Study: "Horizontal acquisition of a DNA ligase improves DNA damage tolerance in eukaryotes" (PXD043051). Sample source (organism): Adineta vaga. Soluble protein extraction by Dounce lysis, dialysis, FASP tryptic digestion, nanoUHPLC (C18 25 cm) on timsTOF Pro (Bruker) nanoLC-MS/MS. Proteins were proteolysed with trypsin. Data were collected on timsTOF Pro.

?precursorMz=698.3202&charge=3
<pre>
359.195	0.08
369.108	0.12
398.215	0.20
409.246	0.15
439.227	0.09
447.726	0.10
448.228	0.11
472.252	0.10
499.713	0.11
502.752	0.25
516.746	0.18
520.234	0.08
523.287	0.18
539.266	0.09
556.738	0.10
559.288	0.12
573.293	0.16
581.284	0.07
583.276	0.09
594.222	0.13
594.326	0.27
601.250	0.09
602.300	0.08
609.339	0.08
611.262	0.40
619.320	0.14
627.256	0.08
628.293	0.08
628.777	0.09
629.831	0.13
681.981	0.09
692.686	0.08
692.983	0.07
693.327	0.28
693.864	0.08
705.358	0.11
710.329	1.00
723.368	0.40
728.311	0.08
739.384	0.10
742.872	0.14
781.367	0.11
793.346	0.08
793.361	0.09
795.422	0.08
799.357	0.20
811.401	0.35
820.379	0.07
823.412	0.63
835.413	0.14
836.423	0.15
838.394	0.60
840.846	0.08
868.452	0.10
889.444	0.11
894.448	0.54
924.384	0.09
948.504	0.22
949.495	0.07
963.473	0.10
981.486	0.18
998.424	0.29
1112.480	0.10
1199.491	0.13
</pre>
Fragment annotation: 409.246 (y3); 447.726 (b8^2); 499.713 (y8^2); 523.287 (y4); 539.266 (b10-H2O^2); 556.738 (y9^2); 594.326 (y5); 611.262 (b5); 627.256 (y11-NH3^2); 705.358 (y6-H2O); 710.329 (b6); 723.368 (y6); 795.422 (a7); 820.379 (y7-H2O); 823.412 (b7); 838.394 (y7); 894.448 (b8); 924.384 (b16^2); 963.473 (b9-H2O); 981.486 (b9); 998.424 (y8); 1112.480 (y9); 1199.491 (y10)
Assignment: EAHLC[Carbamidomethyl]VLASNC[Carbamidomethyl]DEANYVK
Match confidence: almost certain
Other candidates: none in contention
Modified residues: carbamidomethylation on C5 and carbamidomethylation on C11
Monoisotopic mass: 2091.9354 Da
Precursor error: +1.6 ppm
Share of listed intensity explained: 53%
Backbone bonds with an ion: 12 of 17
Precursor neutral mass: 2091.939 Da